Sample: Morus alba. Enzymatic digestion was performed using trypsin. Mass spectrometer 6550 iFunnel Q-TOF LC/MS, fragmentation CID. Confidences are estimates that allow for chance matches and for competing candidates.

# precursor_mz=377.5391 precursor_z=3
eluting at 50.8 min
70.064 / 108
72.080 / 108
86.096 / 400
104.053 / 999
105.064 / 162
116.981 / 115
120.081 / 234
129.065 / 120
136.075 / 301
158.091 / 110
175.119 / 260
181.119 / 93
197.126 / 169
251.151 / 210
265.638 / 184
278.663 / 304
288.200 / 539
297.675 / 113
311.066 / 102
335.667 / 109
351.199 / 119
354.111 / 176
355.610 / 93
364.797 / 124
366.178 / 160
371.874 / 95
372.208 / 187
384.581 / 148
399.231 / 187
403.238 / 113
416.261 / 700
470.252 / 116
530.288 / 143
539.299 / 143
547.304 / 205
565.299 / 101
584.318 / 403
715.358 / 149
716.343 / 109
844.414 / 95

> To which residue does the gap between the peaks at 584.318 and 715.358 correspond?
The separation is 131.040, consistent with methionine (M) at residue mass 131.040.

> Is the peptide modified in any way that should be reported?
Nope.

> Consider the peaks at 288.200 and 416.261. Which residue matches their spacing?
The separation is 128.061, consistent with glutamine (Q) at residue mass 128.059.

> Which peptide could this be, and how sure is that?
LHLGYMQIR (90%)

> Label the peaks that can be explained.
175.119,y1+
288.200,y2+
416.261,y3+
547.304,y4+
251.151,b2+
584.318,b5+
715.358,b6+
158.091,y1-NH3+
399.231,y3-NH3+
265.638,y4-NH3++
403.238,b4-H2O+
86.096,immonium L/I
104.053,immonium M
136.075,immonium Y

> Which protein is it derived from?
RNA-binding protein Luc7-like 2 (L484_005579, W9RF29, Morus notabilis), residues 310 to 318.

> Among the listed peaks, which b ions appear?
b2, b5 and b6.

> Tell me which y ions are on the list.
y1, y2, y3 and y4.

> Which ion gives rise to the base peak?
m/z 104.053 is identified as immonium M, representing the immonium ion of methionine.